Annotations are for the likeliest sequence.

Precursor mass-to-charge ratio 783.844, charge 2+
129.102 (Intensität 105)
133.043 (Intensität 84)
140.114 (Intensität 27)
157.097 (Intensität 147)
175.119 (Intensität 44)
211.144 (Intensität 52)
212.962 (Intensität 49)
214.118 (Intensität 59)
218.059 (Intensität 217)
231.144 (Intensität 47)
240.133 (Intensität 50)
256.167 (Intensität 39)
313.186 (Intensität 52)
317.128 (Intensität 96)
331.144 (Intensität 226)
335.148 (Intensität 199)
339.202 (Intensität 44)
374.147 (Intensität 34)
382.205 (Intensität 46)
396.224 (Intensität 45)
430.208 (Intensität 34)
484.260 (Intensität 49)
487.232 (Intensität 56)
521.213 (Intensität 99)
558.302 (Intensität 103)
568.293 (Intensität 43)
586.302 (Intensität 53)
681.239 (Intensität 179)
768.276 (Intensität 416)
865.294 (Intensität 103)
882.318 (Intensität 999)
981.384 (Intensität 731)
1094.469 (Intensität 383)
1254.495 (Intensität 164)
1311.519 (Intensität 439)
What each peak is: 129.10 = a2, 133.04 = Imm-C(cam), 157.10 = b2, 175.12 = y1, 214.12 = internal VN, 218.06 = internal GC[+57.0215], 256.17 = b3, 313.19 = b4, 317.13 = internal VGC[+57.0215], 331.14 = internal GC[+57.0215]L, 335.15 = y2, 374.15 = internal GVGC[+57.0215], 430.21 = internal VGC[+57.0215]L, 487.23 = internal C[+57.0215]LVN, 521.21 = y4, 558.30 = a6, 568.29 = b6-H2O, 586.30 = b6, 681.24 = y5, 768.28 = y6, 865.29 = y7-NH3, 882.32 = y7, 981.38 = y8, 1094.47 = y9, 1254.50 = y10, 1311.52 = y11
Top candidate: VGVGC[+57.0215]LVNSC[+57.0215]GEC[+57.0215]R, 0.99
Intensity explained: 93%; Cleavages seen: 11 of 13; Residues the ladder does not order: V1-G2, G11-E12

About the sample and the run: Sample origin: Microbacterium sp. Recorded for this sample: strain: HG3. The protease used was trypsin. MS used: Q Exactive HF.